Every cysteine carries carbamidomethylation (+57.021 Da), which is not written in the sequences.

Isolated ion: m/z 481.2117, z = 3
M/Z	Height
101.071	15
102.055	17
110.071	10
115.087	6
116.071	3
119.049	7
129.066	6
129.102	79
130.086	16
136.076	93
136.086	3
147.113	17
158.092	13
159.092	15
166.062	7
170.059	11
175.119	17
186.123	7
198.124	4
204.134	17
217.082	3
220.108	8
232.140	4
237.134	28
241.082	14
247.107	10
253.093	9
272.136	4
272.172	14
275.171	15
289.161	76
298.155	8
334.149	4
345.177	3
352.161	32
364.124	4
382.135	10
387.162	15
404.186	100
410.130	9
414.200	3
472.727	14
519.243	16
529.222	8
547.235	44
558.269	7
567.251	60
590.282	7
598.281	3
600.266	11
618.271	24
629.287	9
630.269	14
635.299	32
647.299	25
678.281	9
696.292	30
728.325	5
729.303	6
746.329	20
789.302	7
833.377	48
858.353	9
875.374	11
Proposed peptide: KSESDAQEYDGGR (0.99)
Chemical formula: C57H88N18O26
Backbone bonds with an ion: 9 of 12
Protein match: protein disulfide-isomerase (MEDL_3783, A0A8S3PWP0)
Residues the ladder does not order: K1-E3, S4-D5
Fragment ions: y4 404.19, imm(Y) 136.08, y3 289.16, y5 567.25, b5 547.24, y6 696.29, b6 618.27, b7 746.33, imm(E) 102.06, y1 175.12, imm(Q) 101.07, y4-17 387.16, y1-17 158.09, b6-18 600.27, b8 875.37, y6-18 678.28, b8-17 858.35, b5-18 529.22, b7-17 729.30, b7-18 728.33, y2 232.14, y3-17 272.14, b2-18 198.12, b3 345.18, internal SE 217.08, b4-18 414.20
Probable co-eluting peptide: KWQDEAGK/2 at m/z 481.24, with y1 147.11, y2 204.13, y3 275.17, y5 519.24, b4 558.27, y6 647.30, y7 833.38

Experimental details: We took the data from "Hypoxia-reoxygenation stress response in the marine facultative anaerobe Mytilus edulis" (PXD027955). The biological material was derived from Mytilus edulis. Recorded for this sample: material: digestive gland mitochondria; extract: phosphoprotein enrichment; treatment: hypoxia-reoxygenation (10 min anoxia, 15 min reoxygenation). Proteolytic enzyme: trypsin. Instrument used: Q Exactive.